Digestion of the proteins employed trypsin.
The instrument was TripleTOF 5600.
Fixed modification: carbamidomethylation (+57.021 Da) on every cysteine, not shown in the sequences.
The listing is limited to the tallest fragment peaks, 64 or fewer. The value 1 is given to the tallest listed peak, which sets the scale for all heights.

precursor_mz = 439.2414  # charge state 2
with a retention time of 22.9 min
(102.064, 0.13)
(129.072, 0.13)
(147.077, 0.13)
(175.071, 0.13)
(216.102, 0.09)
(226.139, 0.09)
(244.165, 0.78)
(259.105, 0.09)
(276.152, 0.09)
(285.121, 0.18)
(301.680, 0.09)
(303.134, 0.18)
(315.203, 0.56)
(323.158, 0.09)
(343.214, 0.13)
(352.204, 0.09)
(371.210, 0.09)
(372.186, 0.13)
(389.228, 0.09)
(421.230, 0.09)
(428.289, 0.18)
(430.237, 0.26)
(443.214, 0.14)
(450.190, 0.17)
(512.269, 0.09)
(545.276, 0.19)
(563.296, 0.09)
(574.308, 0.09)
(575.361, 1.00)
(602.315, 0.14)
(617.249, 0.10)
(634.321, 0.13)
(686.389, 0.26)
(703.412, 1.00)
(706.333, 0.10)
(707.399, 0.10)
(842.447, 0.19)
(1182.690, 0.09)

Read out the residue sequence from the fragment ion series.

The precursor has m/z 439.2414 and charge 2+, which gives a neutral mass of 876.468 Da.

The y-ion series, read from the C-terminus, with a start of 19.018 (water plus a proton):
y2 244.165: +225.147 = a gap, perhaps K + P
y3 315.203: +71.038 = A
y4 428.289: +113.086 = L/I
y5 575.361: +147.072 = F
y6 703.412: +128.051 = Q
How far from the last y ion to MH+? 174.06 = possibly S + S

From a start of one proton (1.007), the b ions read from the N-terminal end:
b2 175.071: +174.064 = possibly S + S
b3 303.134: +128.063 = Q
b4 450.190: +147.056 = F
b6 634.321: +184.131 = a gap, perhaps A + L/I
MH+ minus water minus the last b ion: 225.14 = a gap, perhaps K + P

Result: (174.064 Da)QFLA(225.147 Da), incomplete where a mass is shown. L stands for leucine or isoleucine, which have the same mass.

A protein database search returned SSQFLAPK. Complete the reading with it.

SS weighs 174.064, for the gap of 174.064.
PK weighs 225.148, for the gap of 225.147.
The whole peptide comes to 876.471 Da, against 876.468 measured.

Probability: 99%
Interpreted peaks: [(147.077, "a2+"), (175.071, "b2+"), (244.165, "y2+"), (285.121, "b3-H2O+"), (303.134, "b3+"), (315.203, "y3+"), (352.204, "y6++"), (428.289, "y4+"), (430.237, "p-H2O++"), (450.190, "b4+"), (545.276, "b5-H2O+"), (575.361, "y5+"), (634.321, "b6+"), (686.389, "y6-NH3+"), (703.412, "y6+")]